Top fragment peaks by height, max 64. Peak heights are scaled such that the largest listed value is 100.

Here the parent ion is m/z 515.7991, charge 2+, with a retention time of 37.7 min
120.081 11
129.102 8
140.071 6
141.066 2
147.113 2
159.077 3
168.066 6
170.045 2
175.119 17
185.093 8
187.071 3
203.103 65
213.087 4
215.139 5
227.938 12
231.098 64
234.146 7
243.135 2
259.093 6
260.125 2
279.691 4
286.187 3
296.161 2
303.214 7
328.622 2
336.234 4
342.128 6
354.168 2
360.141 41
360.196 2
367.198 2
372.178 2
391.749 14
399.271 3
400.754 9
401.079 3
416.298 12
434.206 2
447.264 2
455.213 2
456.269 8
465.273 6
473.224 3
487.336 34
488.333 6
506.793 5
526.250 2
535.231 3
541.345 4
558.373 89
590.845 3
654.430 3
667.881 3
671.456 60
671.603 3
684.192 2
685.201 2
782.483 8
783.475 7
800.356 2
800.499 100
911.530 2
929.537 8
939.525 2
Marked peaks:
y7	800.499
y5	558.373
a2	203.103
b2	231.098
y6	671.456
b3	360.141
y4	487.336
y1	175.119
y7-H2O(2+)	391.749
y3	416.298
y7(2+)	400.754
y8-H2O(2+)	456.269
y8	929.537
y7-H2O	782.483
y2	303.214
y7-NH3	783.475
y8(2+)	465.273
internal EE	259.093
b3-H2O	342.128
internal EL-CO	215.139
parent-H2O(2+)	506.793
y5(2+)	279.691
y6(2+)	336.234
b2-H2O	213.087
y5-NH3	541.345
y2-NH3	286.187
b4	473.224
y6-NH3	654.430
y3-NH3	399.271
internal EEL-H2O	354.168
b5-H2O	526.250
internal EEL	372.178
y8-H2O	911.530
internal EL	243.135
b4-H2O	455.213
Proposed peptide: TEELAALKR
Confidence: high, 99%
Modifications: none; Calculated mass: 1029.5819 Da; Matched intensity: 84%; Cleavages seen: 8 of 8; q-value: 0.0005; Protein match: Estradiol 17-beta-dehydrogenase 11 (HSD17B11, G5BSU9); Protein's organism: Heterocephalus glaber; Precursor neutral mass: 1029.584 Da; Residues whose order the peaks leave open: none

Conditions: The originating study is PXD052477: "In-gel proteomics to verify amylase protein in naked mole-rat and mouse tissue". The study's record names Mus musculus and Heterocephalus glaber. Experimental condition: extract: in-gel tryptic digest. Proteolysis was carried out with trypsin. The mass spectrometer used was Orbitrap Exploris 480, with HCD as the fragmentation method.